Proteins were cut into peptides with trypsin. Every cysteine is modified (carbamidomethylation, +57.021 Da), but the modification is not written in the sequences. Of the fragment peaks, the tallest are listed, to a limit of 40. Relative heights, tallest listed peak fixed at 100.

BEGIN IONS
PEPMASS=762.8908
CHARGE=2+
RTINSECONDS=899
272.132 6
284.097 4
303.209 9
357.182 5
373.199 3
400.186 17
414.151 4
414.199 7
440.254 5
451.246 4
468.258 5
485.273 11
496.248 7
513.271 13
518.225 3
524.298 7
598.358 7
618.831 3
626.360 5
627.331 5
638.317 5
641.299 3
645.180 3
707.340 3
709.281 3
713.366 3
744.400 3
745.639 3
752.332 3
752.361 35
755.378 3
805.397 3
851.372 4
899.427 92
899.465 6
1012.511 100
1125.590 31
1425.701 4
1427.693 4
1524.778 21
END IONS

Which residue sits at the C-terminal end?
Lysine, symbol K.

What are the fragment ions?
400.186: b4 | 414.199: internal-GDQI | 485.273: a5 | 496.248: b5-NH3 | 513.271: b5 | 598.358: a6 | 626.360: b6 | 627.331: y11++ | 638.317: y6 | 713.366: y13++ | 752.361: y7 | 899.427: y8 | 1012.511: y9 | 1125.590: y10 | 1425.701: y13 | 1524.778: prec

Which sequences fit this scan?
{"VGDQIIFNDGYGVK": "almost certain, 99%"}